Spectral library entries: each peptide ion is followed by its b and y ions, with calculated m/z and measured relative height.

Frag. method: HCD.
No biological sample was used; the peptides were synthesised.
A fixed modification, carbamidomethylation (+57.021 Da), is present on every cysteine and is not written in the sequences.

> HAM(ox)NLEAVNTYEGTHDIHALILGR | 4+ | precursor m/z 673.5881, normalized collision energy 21
392.1763/50 (b7²⁺)
441.7105/25 (b8²⁺)
446.7900/100 (y8²⁺)
549.2559/75 (b10²⁺)
603.9796/50 (y16³⁺)
637.0024/25 (y17³⁺)
651.8675/75 (y12²⁺)
683.9743/25 (b18³⁺)
712.3083/50 (b6)
716.3888/100 (y13²⁺)
783.3454/100 (b7)
797.9205/100 (y14²⁺)
848.4443/75 (y15²⁺)
882.4138/50 (b8)
900.3863/50 (b16²⁺)
905.4658/100 (y16²⁺)

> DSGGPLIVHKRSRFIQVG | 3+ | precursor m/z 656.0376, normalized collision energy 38
175.1077/6 (y2)
203.0663/20 (b2)
260.0877/5 (b3)
303.1663/3 (y3)
317.1092/12 (b4)
481.7802/3 (y8²⁺)
545.8276/9 (y9²⁺)
614.3571/25 (y10²⁺)
663.8913/66 (y11²⁺)
719.4199/3 (y6)
720.4333/100 (y12²⁺)
776.9753/76 (y13²⁺)
806.4519/12 (y7)
825.5018/86 (y14²⁺)
854.0125/38 (y15²⁺)
882.5232/83 (y16²⁺)
926.0392/6 (y17²⁺)
962.5530/3 (y8)
1090.6479/3 (y9)
1227.7069/4 (y10)

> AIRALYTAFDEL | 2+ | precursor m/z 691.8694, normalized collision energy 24
132.1019/11 (y1)
185.1284/4 (b2)
261.1445/23 (y2)
341.2296/8 (b3)
376.1714/25 (y3)
395.2345/4 (b7²⁺)
412.2667/3 (b4)
430.7531/18 (b8²⁺)
504.2873/14 (b9²⁺)
523.2399/21 (y4)
525.3508/36 (b5)
561.8007/59 (b10²⁺)
594.2770/9 (y5)
626.3220/35 (b11²⁺)
688.4141/51 (b6)
695.3246/10 (y6)
789.4617/42 (b7)
858.3880/8 (y7)
860.4988/100 (b8)
1007.5673/75 (b9)
1042.5092/2 (y9)
1122.5942/69 (b10)
1198.6102/3 (y10)
1251.6368/28 (b11)

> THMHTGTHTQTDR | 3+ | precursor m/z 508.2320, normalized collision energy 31
175.1190/27 (y1)
239.1139/100 (b2)
370.1544/35 (b3)
379.1830/19 (y6²⁺)
391.1936/9 (y3)
429.7068/7 (y7²⁺)
452.1982/6 (b8²⁺)
458.2176/4 (y8²⁺)
502.7220/5 (b9²⁺)
507.2133/4 (b4)
508.7414/24 (y9²⁺)
519.2521/26 (y4)
577.2709/43 (y10²⁺)
620.2998/45 (y5)
642.7911/63 (y11²⁺)
665.2824/4 (b6)
757.3588/13 (y6)
766.3301/7 (b7)
858.4064/6 (y7)
915.4279/17 (y8)
1016.4756/31 (y9)